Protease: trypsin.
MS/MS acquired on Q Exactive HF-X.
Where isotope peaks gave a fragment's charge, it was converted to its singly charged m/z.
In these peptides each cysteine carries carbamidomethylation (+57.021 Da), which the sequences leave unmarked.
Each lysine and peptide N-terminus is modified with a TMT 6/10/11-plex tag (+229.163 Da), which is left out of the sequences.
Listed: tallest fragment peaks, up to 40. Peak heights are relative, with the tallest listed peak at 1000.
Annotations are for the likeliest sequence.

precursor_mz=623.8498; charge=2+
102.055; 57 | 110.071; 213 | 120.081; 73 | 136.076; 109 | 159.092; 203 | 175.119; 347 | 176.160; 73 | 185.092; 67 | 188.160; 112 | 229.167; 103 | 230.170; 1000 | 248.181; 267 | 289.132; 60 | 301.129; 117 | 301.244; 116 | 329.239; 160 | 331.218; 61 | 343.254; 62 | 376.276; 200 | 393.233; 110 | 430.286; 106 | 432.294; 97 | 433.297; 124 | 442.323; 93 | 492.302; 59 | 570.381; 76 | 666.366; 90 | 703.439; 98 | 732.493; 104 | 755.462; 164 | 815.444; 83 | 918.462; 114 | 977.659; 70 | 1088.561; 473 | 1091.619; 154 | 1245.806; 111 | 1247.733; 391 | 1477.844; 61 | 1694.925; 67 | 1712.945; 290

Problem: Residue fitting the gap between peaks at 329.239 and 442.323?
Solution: With a residue mass of 113.084, leucine or isoleucine (L/I) matches the gap of 113.084.

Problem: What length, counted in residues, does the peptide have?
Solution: Length: 8 residues.

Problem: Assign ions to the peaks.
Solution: y1 +R at 175.12, y7 at 918.46, b1 +V at 329.24, b2 +L at 442.32, b3 +Q at 570.38, b5 +GQ at 755.46, y2-17 at 289.13, a1 at 301.24, imm(W) at 159.09, whole tag at 230.17

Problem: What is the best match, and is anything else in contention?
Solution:
1. VLQGQWMR	98%

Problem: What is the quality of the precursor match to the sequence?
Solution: With a calculated m/z of 623.8500, the error comes to -0.4 ppm.